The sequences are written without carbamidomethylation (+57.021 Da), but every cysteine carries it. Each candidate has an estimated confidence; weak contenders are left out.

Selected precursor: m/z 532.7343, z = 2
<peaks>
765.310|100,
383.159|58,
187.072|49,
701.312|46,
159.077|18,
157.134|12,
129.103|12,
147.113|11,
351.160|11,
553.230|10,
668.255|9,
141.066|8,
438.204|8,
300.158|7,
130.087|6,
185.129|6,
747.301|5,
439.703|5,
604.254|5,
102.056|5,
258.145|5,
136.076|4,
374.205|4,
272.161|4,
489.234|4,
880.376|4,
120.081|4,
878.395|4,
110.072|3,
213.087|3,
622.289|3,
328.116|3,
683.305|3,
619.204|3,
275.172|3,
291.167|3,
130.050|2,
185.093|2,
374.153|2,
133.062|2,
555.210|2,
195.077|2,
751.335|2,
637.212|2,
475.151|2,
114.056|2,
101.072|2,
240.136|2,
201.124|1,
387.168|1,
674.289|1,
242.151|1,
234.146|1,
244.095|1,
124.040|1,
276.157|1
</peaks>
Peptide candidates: {"GEIPDDM[Oxidation]GSK": 0.99}
Formula: C42H69N11O19S
Precursor mass error: +4.6 ppm
Bond coverage: 8 of 9
Protein match: Disks large homolog 1 (DLG1, Q12959)
Residues: 668-677
Taxon: Homo sapiens
Order not shown by the fragments: G1-E2
Annotated peaks: immonium E = 102.056, y1-H2O = 129.103, y1-NH3 = 130.087, y1 = 147.113, a2 = 159.077, int PD-CO = 185.093, b2 = 187.072, int PD = 213.087, y2 = 234.146, a3 = 272.161, y3 = 291.167, b3 = 300.158, int PDD = 328.116, y7-CH4SO++ = 351.160, y7-H2O++ = 374.153, y4-CH4SO = 374.205, y7++ = 383.159, y4 = 438.204, y8++ = 439.703, int PDDM[Oxidation] = 475.151, y5-CH4SO = 489.234, y5 = 553.230, int PDDM[Oxidation]GS = 619.204, y6 = 668.255, y7-CH4SO = 701.312, y7-H2O = 747.301, y7 = 765.310, y8 = 878.395

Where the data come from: Sample source (organism): Homo sapiens. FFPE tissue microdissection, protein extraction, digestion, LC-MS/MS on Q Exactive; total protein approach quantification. Recorded for this sample: material: colorectal tissue, microdissected cells (FFPE); clinical group: adenoma. Protease for the digest: trypsin. Note that fragmentation was by HCD.